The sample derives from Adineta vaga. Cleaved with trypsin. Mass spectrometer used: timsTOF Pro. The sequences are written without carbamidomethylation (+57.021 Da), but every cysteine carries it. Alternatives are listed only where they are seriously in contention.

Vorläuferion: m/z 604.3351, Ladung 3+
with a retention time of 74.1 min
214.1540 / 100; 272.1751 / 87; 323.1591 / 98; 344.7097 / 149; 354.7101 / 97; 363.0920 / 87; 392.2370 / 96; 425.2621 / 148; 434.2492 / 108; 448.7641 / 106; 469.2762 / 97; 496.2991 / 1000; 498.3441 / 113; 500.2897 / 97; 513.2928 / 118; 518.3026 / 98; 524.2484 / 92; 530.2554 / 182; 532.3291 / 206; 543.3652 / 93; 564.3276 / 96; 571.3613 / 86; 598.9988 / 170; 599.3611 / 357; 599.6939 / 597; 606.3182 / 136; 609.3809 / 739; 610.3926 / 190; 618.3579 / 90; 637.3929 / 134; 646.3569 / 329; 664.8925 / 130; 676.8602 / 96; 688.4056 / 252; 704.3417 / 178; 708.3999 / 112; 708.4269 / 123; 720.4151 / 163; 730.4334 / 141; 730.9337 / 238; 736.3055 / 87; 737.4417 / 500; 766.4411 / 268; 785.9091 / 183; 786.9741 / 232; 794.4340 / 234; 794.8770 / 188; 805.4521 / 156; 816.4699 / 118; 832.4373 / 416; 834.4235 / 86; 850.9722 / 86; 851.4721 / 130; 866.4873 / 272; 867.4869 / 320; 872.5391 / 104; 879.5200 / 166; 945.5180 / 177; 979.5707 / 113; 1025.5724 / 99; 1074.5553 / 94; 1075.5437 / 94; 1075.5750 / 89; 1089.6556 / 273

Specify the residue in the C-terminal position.
R, arginine.

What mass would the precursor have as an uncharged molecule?
1809.983 Da; that is (m/z − 1.00728) times 3.

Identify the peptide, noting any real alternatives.
KLFEQWLEQIALHR
Conf.: near certain

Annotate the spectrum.
425.2621: y3
496.2991: y4
500.2897: b4-H2O
518.3026: b4
609.3809: y5
618.3579: a5
646.3569: b5
720.4151: y6-NH3
737.4417: y6
832.4373: b6
866.4873: y7
945.5180: b7
979.5707: y8
1074.5553: b8

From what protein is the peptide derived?
Pleckstrin homology domain-containing protein (KXQ929_LOCUS21800, A0A819GLW6, Adineta steineri), residues 215 to 228; the same sequence is also encoded elsewhere (other genes: 4).

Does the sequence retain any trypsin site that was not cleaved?
Missed after K1; count 1.